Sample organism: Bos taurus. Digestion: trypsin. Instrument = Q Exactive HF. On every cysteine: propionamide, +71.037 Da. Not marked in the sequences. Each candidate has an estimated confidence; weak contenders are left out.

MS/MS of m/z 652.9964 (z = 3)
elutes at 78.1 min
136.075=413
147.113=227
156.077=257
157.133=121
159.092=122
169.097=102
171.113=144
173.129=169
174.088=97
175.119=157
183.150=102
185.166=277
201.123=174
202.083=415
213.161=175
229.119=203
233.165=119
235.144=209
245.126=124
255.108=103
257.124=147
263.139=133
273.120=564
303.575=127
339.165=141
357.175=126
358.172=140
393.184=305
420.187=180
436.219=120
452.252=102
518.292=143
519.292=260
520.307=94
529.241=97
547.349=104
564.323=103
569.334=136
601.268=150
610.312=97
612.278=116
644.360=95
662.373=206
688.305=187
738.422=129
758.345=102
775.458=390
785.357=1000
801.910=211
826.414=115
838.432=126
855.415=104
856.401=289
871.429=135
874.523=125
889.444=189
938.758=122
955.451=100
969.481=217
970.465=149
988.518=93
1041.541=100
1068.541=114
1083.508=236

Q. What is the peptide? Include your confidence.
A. NSAFPTGTIVLAPSGWTTH
ID confidence: high

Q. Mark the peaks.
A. 156.077 is y1; 257.124 is y2; 358.172 is y3; 601.268 is y5; 688.305 is y6; 785.357 is y7; 393.184 is y7^2; 856.401 is y8; 969.481 is y9; 1068.541 is y10; 202.083 is b2; 273.120 is b3; 420.187 is b4; 889.444 is b9; 988.518 is b10; 255.108 is b3-18; 758.345 is b8-18; 871.429 is b9-18; 174.088 is a2; 245.126 is a3; 169.097 is AP internal; 185.166 is IV-28 internal; 213.161 is IV internal; 357.175 is PTGT internal; 529.241 is PSGWT internal; 569.334 is PTGTIV internal; 159.092 is Imm-W

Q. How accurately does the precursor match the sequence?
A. The mass error is -3.4 ppm, as the calculated m/z is 652.9987.

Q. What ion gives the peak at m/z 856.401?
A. The ion observed at m/z 856.401 is y8. It represents the last 8 residues (APSGWTTH), charge 1+.